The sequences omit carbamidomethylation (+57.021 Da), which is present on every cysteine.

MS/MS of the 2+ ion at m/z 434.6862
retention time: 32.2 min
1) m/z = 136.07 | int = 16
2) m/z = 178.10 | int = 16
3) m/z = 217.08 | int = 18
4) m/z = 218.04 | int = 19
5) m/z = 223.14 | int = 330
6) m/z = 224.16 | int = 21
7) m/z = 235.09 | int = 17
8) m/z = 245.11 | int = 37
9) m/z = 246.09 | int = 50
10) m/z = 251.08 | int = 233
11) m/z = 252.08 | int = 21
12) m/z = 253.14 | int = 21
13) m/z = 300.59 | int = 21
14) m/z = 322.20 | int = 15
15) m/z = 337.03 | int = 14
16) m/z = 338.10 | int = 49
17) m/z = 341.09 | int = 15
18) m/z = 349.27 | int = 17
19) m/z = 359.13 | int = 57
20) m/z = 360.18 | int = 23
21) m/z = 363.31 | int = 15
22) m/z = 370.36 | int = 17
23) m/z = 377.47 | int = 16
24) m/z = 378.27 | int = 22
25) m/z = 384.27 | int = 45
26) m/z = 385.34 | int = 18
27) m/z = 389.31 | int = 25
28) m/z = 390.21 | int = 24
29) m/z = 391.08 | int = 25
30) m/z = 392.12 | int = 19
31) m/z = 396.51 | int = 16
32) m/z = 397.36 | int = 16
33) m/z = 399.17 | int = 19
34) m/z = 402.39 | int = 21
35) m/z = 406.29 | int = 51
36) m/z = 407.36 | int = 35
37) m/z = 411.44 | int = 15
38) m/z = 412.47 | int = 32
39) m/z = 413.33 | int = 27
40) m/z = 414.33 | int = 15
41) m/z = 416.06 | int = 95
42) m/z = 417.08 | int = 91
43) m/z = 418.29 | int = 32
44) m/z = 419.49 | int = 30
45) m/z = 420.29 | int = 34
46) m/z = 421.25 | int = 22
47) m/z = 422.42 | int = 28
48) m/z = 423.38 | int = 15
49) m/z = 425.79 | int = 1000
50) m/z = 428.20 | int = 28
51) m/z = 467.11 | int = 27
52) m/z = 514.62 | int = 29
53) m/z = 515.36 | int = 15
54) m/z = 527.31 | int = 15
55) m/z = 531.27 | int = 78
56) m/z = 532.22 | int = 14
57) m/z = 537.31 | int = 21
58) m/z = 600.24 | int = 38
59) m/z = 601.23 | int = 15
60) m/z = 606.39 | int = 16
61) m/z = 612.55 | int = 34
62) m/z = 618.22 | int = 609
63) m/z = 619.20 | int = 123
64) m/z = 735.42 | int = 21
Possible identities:
#1 SYSFMPH [99%]
Chemical formula: C40H53N9O11S
Calculated monoisotopic mass: 867.3585 Da
Share of listed intensity explained: 66%
Bonds covered: 4 of 6
Precursor neutral mass: 867.358 Da
Cleavage: one end was not made by the enzyme
Marked peaks:
mz,ion
253.14,y2 +PH
384.27,y3 +M
531.27,y4 +F
618.22,y5 +S
251.08,b2 +SY
338.10,b3 +S
600.24,y5-H2O
467.11,b4-H2O
223.14,a2
425.79,precursor-H2O 2+
532.22,y4 13C
601.23,y5-H2O 13C
619.20,y5 13C

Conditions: Sample details: run type: standard; material: synthetic tryptic peptide pool. MS2 spectra: CID, acquired on Orbitrap Fusion ETD. Fragments were measured at unit resolution, so match them within 0.5 m/z. The sample consists of synthetic peptides.